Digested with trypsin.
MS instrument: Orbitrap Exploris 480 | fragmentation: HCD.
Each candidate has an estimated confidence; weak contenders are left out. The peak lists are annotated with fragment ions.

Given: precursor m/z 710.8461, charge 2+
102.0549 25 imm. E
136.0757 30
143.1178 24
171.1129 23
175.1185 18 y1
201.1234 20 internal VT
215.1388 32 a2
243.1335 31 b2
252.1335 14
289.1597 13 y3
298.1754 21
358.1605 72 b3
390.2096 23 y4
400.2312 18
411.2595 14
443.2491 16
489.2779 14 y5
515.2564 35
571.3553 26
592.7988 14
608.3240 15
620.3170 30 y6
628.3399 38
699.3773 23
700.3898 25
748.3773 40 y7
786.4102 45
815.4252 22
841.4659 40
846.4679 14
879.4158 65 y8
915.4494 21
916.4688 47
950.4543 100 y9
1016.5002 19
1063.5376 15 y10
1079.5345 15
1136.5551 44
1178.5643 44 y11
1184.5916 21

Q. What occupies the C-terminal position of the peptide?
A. Arginine, i.e. R.

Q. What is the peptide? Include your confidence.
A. LEDIAMQMVTGGR [99%]

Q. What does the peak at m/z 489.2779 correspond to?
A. m/z 489.2779 is y5: the last 5 residues (VTGGR), charge 1+.

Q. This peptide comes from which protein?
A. Fructose-bisphosphate aldolase (E0H31_32060, A0A8G2IRW9, Rhizobium leguminosarum), residues 5 to 17.

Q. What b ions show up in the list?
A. b2 and b3.